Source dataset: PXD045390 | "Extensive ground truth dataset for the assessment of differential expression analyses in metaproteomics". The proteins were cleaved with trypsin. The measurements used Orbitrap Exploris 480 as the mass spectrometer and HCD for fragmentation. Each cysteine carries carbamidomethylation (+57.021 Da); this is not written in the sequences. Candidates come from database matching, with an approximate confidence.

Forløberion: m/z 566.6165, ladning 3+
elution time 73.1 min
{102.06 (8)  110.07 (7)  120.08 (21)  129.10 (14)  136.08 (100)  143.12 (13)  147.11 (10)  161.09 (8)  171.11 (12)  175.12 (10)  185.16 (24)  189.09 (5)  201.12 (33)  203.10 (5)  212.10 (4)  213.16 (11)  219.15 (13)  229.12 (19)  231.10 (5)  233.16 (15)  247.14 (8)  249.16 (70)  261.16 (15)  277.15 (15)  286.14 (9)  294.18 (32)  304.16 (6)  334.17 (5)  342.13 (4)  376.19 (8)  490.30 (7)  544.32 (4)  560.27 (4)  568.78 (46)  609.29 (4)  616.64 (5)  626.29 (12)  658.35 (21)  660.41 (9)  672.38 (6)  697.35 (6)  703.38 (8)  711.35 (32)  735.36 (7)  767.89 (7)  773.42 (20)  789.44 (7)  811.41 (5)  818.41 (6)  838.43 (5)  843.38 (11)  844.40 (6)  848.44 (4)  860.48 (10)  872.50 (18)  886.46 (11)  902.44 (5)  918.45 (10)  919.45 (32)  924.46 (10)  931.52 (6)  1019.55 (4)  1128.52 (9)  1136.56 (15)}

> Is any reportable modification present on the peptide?
No, none to report.

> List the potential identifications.
YLGLDPNSTKAEDFK - firm, 99%

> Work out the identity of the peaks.
102.06 = E immonium, 120.08 = F immonium, 129.10 = y1-H2O, 136.08 = Y immonium, 143.12 = int(LG-CO), 147.11 = y1, 161.09 = int(ST-CO), 171.11 = int(LG), 189.09 = int(ST), 212.10 = int(PN), 249.16 = a2, 277.15 = b2, 286.14 = int(GLD), 294.18 = y2, 334.17 = b3, 560.27 = y10-NH3++, 568.78 = y10++, 609.29 = y5, 626.29 = y11++, 711.35 = y13++, 767.89 = y14++, 838.43 = y7, 843.38 = b8-NH3, 1136.56 = y10
Likely interfering peptide: VETSPEDIHGMHAAEGILTTR, 4+, precursor 566.78. Ions: 175.12 = y1, 229.12 = b2, 490.30 = y4, 660.41 = y6, 789.44 = y7, 860.48 = y8, 931.52 = y9